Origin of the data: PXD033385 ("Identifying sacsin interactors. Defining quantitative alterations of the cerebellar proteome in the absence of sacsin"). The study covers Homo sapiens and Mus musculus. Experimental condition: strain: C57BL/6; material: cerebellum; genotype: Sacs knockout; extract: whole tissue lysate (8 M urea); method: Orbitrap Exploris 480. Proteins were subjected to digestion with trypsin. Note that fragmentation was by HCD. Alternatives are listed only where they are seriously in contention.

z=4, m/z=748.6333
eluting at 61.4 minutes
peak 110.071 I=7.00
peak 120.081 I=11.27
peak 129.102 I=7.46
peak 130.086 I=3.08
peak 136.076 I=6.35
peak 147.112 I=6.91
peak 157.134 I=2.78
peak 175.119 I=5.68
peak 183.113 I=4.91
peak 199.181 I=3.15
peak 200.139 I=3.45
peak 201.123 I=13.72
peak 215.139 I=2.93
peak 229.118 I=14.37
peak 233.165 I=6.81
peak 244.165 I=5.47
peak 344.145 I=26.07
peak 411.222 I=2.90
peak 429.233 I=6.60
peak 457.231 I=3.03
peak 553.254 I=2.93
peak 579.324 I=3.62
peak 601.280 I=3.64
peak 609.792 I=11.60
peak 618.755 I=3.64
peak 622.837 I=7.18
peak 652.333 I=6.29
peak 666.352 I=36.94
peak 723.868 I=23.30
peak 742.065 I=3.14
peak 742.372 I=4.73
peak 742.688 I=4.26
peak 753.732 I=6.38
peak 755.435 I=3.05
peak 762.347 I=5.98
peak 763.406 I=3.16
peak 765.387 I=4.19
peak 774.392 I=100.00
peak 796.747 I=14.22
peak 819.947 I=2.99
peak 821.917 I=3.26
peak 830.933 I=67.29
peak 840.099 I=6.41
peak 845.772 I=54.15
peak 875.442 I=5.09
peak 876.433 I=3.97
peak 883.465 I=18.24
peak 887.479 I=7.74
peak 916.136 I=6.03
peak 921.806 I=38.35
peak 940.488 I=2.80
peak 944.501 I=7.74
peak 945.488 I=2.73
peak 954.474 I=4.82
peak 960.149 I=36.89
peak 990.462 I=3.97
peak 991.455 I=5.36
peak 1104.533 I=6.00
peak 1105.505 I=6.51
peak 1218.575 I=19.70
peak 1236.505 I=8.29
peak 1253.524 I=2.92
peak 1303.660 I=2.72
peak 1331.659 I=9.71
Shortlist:
- IDDIFERSQNIITDSSSLNAEAIRQR (99%)
PTMs: none
Molecular formula: C125H207N39O46
Calculated mass: 2990.5057 Da
Precursor error: -0.5 ppm
Share of listed intensity explained: 78%
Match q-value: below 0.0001
Organism: Mus musculus
Order taken from the database: R7-Q9, S17-E21, A22-Q25
Ion assignments: y14(2+) 774.392, y15(2+) 830.933, y22(3+) 845.772, y24(3+) 921.806, y12(2+) 666.352, y25(3+) 960.149, b3 344.145, y13(2+) 723.868, b10 1218.575, y23(3+) 883.465, b2 229.118, y21(3+) 796.747, a2 201.123, b10(2+) 609.792, Imm-F 120.081, b11 1331.659, y16(2+) 887.479, y17(2+) 944.501, y11(2+) 622.837, a4 429.233, y20(3+) 753.732, b9 1104.533, y1 175.119, y14-18(2+) 765.387, b10-17(2+) 601.280, y10(2+) 579.324, b4 457.231, y5(3+) 215.139, y8-17 940.488, a11 1303.660